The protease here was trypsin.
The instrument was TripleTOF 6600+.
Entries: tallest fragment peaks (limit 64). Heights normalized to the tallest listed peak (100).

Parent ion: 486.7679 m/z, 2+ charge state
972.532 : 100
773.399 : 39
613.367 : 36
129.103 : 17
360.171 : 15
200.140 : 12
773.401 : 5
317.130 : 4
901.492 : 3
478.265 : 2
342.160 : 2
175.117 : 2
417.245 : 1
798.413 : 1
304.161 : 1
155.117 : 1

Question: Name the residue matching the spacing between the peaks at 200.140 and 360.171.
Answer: Difference 160.031, in line with cysteine (C) with carbamidomethylation (residue mass 160.031).

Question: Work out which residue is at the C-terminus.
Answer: Arginine, written R.

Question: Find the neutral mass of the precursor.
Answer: 971.521 Da, obtained as 2 × (m/z − 1.00728).

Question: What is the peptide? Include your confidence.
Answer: AKC[Carbamidomethyl]PVIER (confident, 99%)

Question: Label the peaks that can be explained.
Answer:
  175.12 y_1
  304.16 y_2
  417.25 y_3
  613.37 y_5
  773.40 y_6
  901.49 y_7
  200.14 b_2
  360.17 b_3
  798.41 b_7
  342.16 b_3-H2O
  972.53 prec

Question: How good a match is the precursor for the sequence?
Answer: The computed m/z is 486.7684; the error is therefore -1.0 ppm.